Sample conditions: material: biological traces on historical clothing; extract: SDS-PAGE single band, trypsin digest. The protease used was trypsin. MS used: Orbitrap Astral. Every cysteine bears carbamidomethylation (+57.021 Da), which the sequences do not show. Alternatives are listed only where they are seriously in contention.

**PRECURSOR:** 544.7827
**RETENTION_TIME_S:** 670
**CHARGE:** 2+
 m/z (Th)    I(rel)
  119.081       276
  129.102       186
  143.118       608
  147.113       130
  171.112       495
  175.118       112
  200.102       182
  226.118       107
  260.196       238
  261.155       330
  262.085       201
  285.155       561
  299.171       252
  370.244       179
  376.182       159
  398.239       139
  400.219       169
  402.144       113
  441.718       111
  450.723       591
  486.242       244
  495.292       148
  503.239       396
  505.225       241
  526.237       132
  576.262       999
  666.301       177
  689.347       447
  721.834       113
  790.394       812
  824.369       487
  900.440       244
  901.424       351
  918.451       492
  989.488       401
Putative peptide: VAQTLAEDNK (confidence 0.99)
Monoisotopic mass: 1087.5510 Da
Mass error: -0.1 ppm
Matched intensity: 69%
Neutral mass: 1087.551 Da
Ions assigned: y5 = 576.26 | y7 = 790.39 | a2 = 143.12 | y8-H2O++ = 450.72 | b2 = 171.11 | y8 = 918.45 | y6 = 689.35 | y9 = 989.49 | y8-NH3 = 901.42 | y2 = 261.16 | b3 = 299.17 | y9-H2O++ = 486.24 | y8-H2O = 900.44 | y4 = 505.23 | y1-H2O = 129.10 | AQ internal = 200.10 | b4 = 400.22 | y3 = 376.18 | b5-H2O = 495.29 | y1 = 147.11